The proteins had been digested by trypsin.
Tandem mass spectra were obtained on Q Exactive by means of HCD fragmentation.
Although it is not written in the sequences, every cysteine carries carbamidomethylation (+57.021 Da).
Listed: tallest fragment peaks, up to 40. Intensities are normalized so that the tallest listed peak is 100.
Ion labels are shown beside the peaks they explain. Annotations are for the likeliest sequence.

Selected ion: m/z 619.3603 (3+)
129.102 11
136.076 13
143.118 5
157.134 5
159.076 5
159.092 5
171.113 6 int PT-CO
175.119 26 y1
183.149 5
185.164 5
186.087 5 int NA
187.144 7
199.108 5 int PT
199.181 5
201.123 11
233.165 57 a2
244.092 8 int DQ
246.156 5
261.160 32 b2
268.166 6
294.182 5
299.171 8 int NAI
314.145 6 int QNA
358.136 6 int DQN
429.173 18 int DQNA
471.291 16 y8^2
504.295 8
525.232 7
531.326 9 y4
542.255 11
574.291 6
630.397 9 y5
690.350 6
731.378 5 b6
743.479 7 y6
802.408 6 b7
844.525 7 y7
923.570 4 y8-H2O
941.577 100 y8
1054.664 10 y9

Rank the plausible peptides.
LFIDQNAIPTLVEVKR
Confidence: 0.99